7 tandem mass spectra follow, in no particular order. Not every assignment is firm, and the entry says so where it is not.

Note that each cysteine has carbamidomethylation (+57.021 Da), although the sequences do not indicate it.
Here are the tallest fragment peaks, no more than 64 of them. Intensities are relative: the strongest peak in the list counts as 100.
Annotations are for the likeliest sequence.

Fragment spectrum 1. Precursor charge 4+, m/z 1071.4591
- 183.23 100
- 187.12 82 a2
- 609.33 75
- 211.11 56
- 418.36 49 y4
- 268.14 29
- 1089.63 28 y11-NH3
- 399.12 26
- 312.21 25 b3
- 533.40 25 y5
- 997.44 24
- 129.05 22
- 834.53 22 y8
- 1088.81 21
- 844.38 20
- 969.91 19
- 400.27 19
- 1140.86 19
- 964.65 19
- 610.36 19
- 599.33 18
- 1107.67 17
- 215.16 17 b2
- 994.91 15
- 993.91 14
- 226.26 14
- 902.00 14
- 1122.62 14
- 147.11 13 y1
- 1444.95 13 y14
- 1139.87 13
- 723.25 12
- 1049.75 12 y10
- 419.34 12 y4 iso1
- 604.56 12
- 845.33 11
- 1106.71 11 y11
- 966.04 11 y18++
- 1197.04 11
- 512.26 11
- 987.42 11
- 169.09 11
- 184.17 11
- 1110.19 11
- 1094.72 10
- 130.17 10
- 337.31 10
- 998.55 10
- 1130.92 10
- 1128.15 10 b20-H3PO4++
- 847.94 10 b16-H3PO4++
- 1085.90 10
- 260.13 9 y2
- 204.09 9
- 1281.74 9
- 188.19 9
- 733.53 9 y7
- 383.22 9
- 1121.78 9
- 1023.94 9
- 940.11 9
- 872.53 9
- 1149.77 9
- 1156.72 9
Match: DVPLGPEDPKEEDGS(+79.97)FDYS(+79.97)DEDNKPLQGSQTSLDGTIK (90%)

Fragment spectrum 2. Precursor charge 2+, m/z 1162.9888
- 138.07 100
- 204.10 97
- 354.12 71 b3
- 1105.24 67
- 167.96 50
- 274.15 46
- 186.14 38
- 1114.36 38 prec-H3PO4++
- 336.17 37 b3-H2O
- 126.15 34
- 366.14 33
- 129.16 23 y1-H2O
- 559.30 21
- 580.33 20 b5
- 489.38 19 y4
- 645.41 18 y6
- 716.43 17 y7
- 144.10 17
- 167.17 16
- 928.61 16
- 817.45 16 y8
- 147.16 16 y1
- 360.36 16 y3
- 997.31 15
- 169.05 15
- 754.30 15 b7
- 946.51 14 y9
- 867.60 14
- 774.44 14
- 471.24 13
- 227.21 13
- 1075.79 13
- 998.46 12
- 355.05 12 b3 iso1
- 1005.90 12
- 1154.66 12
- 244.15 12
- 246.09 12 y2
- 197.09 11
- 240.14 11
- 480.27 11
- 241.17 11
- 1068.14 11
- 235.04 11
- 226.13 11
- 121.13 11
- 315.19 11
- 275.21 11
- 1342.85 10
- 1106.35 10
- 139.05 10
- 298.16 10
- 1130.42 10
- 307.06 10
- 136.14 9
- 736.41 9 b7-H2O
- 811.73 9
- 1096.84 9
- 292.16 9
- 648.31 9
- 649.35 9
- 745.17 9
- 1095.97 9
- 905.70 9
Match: SEHPESSLS(+79.97)SEEETAGVENVK (65%) or SEHPESSLSS(+79.97)EEETAGVENVK (30%)
Same sequence; the site is what is uncertain.

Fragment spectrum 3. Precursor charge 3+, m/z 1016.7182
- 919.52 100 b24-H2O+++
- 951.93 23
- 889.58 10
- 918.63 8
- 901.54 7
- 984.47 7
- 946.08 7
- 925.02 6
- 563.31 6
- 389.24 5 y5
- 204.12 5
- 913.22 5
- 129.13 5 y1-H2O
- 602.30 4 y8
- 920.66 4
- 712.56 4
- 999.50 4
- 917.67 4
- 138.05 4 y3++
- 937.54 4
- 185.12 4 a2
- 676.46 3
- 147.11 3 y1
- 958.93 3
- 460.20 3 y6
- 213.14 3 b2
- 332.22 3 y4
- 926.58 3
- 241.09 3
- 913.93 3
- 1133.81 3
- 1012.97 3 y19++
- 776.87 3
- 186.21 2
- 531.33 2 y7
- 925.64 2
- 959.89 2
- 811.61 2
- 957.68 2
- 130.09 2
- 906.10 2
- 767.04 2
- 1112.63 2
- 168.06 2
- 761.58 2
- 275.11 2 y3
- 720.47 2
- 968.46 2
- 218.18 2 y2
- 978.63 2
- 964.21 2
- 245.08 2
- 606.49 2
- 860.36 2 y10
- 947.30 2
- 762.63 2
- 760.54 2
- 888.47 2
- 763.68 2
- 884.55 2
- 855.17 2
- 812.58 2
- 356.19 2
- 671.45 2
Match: LVEDERS(+79.97)DREET(+79.97)ESS(+79.97)EGEEAAAGGGAK (30%) or LVEDERS(+79.97)DREET(+79.97)ES(+79.97)SEGEEAAAGGGAK (30%) or LVEDERS(+79.97)DREETES(+79.97)S(+79.97)EGEEAAAGGGAK (30%) or LVEDERSDREET(+79.97)ES(+79.97)S(+79.97)EGEEAAAGGGAK (5%)
Same sequence; the site is what is uncertain.

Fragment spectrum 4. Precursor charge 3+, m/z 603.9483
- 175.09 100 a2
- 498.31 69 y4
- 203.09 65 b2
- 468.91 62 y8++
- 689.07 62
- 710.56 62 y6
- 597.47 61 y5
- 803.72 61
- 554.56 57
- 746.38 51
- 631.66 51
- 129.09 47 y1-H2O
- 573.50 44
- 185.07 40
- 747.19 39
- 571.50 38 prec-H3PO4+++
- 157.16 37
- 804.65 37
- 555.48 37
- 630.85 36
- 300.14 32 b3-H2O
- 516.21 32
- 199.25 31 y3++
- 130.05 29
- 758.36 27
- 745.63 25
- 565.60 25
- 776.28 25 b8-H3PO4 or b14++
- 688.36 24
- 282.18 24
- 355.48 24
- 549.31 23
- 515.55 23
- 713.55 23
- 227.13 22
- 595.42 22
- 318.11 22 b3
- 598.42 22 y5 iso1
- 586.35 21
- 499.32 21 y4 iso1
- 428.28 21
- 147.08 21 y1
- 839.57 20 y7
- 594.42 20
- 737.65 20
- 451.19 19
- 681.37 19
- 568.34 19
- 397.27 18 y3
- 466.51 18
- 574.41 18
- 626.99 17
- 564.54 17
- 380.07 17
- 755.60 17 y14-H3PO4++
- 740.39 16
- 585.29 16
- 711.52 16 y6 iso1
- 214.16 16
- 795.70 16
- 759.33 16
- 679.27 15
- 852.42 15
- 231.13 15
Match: SDDSKSSS(+79.97)PELVTHLK (60%) or SDDSKS(+79.97)SSPELVTHLK (15%) or SDDSKSS(+79.97)SPELVTHLK (10%) or SDDS(+79.97)KSSSPELVTHLK (10%)
Same sequence; the site is what is uncertain.

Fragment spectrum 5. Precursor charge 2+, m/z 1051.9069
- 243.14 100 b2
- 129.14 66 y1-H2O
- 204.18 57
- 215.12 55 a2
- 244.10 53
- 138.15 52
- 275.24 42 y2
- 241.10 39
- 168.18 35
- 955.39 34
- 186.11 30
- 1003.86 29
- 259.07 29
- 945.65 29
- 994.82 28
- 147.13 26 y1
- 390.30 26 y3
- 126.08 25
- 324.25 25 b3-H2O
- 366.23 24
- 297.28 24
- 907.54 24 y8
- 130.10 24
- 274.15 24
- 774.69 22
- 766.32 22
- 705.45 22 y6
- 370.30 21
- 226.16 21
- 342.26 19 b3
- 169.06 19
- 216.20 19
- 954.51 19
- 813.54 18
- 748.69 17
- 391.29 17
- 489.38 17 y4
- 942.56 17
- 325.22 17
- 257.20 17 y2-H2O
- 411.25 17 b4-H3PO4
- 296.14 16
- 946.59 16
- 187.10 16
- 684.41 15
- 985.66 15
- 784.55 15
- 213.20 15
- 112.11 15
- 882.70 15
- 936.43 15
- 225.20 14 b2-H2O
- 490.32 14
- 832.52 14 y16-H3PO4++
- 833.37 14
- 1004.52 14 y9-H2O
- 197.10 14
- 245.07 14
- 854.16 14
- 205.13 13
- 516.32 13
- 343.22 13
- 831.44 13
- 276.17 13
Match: ELVS(+79.97)SSSSGS(+79.97)DSDSEVDKK (10%) or ELVSSSS(+79.97)SGS(+79.97)DSDSEVDKK (10%) or ELVSSS(+79.97)SSGS(+79.97)DSDSEVDKK (10%) or ELVS(+79.97)SS(+79.97)SSGSDSDSEVDKK (10%)
Same sequence; the site is what is uncertain.

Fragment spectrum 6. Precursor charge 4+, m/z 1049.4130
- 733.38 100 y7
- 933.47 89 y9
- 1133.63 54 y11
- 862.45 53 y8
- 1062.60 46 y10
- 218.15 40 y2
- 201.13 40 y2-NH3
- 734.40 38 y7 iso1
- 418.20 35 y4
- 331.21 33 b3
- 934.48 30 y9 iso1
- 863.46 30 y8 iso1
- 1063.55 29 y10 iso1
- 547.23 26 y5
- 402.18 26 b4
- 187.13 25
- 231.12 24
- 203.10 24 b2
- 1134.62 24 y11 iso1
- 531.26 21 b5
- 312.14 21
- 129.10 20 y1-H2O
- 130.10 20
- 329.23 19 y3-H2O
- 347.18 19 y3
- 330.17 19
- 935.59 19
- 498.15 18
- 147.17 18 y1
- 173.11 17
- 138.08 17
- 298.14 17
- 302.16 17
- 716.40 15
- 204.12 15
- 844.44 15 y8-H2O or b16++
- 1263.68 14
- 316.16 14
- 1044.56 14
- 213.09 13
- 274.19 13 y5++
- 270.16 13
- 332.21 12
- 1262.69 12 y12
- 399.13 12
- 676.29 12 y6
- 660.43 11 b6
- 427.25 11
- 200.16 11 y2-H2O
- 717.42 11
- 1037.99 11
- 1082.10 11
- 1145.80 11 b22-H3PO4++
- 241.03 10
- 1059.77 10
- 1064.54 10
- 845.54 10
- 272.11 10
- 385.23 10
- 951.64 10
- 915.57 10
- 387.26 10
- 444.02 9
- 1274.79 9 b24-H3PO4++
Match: SDQAEEGGSEKEGS(+79.97)SEKEEGEQEEGETEAEAEGEEAEAK (30%) or SDQAEEGGSEKEGSS(+79.97)EKEEGEQEEGETEAEAEGEEAEAK (30%) or SDQAEEGGS(+79.97)EKEGSSEKEEGEQEEGETEAEAEGEEAEAK (25%) or SDQAEEGGSEKEGSSEKEEGEQEEGET(+79.97)EAEAEGEEAEAK (15%)
Same sequence; the site is what is uncertain.

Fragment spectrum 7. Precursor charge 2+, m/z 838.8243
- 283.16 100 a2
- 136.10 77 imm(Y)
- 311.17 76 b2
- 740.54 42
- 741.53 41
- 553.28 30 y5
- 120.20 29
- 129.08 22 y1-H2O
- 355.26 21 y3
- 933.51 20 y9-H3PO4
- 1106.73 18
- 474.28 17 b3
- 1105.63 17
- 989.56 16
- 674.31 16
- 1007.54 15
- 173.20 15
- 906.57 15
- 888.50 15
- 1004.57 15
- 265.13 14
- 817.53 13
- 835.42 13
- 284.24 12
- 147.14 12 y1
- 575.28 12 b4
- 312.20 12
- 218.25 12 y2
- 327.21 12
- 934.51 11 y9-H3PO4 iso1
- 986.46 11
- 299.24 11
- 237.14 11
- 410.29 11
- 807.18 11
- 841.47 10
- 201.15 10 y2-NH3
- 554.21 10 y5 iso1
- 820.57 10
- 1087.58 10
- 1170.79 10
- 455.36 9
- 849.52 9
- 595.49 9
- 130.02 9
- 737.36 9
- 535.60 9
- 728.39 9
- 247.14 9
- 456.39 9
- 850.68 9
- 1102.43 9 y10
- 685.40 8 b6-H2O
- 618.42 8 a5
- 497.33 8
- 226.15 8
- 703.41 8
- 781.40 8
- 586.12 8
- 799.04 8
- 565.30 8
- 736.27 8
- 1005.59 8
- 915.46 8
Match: FYYTAGS(+79.97)SS(+79.97)PTHAK (60%) or FYYTAGSS(+79.97)S(+79.97)PTHAK (20%) or FYYTAGS(+79.97)S(+79.97)SPTHAK (15%)
Same sequence; the site is what is uncertain.

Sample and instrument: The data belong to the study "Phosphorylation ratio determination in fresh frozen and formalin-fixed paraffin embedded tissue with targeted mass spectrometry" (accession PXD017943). Sample: Homo sapiens. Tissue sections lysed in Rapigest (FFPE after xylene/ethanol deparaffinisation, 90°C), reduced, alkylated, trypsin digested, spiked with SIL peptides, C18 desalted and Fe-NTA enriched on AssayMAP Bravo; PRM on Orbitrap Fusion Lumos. Spectrometer: Orbitrap Fusion Lumos. Low-resolution MS/MS; allow 0.5 m/z on fragment masses.